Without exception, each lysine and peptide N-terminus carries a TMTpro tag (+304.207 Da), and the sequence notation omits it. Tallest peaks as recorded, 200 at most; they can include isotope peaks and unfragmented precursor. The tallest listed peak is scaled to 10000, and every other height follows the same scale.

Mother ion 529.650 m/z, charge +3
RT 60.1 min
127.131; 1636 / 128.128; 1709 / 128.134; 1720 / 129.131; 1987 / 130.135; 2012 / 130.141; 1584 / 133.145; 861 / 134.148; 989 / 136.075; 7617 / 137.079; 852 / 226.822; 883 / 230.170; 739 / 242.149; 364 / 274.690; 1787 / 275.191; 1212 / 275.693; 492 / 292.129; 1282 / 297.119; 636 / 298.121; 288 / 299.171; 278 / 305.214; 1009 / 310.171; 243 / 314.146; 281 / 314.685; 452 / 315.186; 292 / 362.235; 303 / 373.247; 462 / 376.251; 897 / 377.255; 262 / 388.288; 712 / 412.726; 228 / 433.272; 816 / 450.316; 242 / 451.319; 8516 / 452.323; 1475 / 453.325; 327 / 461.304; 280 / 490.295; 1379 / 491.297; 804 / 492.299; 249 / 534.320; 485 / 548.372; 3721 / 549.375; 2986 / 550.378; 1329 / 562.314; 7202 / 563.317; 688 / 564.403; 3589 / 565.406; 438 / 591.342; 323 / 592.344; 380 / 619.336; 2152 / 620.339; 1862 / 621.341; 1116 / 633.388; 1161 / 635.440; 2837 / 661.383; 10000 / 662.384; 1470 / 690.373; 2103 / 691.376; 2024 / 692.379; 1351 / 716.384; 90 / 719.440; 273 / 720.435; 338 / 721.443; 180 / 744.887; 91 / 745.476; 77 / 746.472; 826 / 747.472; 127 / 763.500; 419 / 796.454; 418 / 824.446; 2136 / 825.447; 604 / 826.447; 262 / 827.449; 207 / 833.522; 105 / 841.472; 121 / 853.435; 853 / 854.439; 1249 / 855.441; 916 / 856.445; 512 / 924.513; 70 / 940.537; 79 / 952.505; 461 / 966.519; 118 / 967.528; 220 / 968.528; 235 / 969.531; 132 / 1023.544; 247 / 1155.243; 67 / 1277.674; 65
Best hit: GAEVYQAIK
Confidence: 99%
Alternative assignments: none in contention
Modifications: only the fixed ones | Chemical formula: C60[13C]14H121N13[15N]4O20 | Cleavages seen: 8 of 8 | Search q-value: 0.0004 | Precursor neutral mass: 1585.928 Da
Assigned peaks:
451.32,y1 +K
564.40,y2 +I
635.44,y3 +A
763.50,y4 +Q
362.24,b1 +G
433.27,b2 +A
562.31,b3 +E
661.38,b4 +V
824.45,b5 +Y
952.51,b6 +Q
1023.54,b7 +A
746.47,y4-NH3
534.32,a3
633.39,a4
796.45,a5
924.51,a6
292.13,int YQ
136.08,Imm-Y
305.21,intact tag
127.13,reporter ion
128.13,reporter ion
128.13,reporter ion
129.13,reporter ion
130.14,reporter ion
130.14,reporter ion
133.15,reporter ion
134.15,reporter ion
137.08,Imm-Y M+1
452.32,y1 M+1
453.33,y1 M+2
563.32,b3 M+1
565.41,y2 M+1
662.38,b4 M+1
747.47,y4-NH3 M+1
825.45,b5 M+1
826.45,b5 M+2
827.45,b5 M+3
Another precursor seems to contribute: ANEAYLQGQLGNPK (4+, m/z 528.55): b2 490.30, y2 548.37, b3 619.34, b4 690.37, y4 719.44, b5 853.44, b6 966.52

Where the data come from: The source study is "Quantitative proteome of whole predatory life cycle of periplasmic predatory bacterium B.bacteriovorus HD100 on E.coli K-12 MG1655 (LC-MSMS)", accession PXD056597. The material is from Bdellovibrio bacteriovorus HD100. Experimental condition: strain: HD100 and K-12 MG1655; material: cell pellet; genotype: wild type; medium: Ca/HEPES buffer. Proteins were subjected to digestion with trypsin. Acquisition instrument: Orbitrap Fusion Lumos.